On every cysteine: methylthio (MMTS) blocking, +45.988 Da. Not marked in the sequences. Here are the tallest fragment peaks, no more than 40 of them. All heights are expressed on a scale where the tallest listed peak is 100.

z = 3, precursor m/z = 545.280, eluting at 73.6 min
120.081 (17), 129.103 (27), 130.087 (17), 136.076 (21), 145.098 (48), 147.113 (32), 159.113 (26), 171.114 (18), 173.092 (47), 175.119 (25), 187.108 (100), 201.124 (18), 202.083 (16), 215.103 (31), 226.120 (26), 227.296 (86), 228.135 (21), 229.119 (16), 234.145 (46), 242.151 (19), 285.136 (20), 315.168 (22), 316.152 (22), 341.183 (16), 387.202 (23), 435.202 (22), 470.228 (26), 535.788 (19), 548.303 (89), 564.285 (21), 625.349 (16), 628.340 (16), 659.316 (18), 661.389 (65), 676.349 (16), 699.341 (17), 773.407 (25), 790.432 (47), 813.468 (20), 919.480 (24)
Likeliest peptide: TASVELNEEISNISK [99%]
PTMs: none
Monoisotopic mass: 1632.8206 Da
Backbone bonds with an ion: 7 of 14
Observed mass: 1632.818 Da
Residues the ladder does not order: T1-A2, S3-N7, S11-I13
Fragment annotation:
y1-H2O	129.103
y1-NH3	130.087
a2	145.098
y1	147.113
int SV-CO	159.113
b2	173.092
int SV	187.108
int IS	201.124
int SN	202.083
int LN	228.135
int VE	229.119
y2	234.145
int ISN	315.168
int SVE	316.152
b4-H2O	341.183
y7-NH3++	387.202
b5-H2O	470.228
y5	548.303
y6	661.389
y7-NH3	773.407
y7	790.432
y8	919.480

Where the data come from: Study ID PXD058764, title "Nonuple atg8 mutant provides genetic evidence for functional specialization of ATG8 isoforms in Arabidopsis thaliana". The sample derives from Arabidopsis thaliana. Sample details: strain: Col-0; material: seedlings, 7-day-old; extract: streptavidin pull-down of biotinylated proteins, on-bead trypsin digest. Peptides were produced with trypsin as the protease. The mass spectrometer used was Orbitrap Exploris 480, with HCD as the fragmentation method.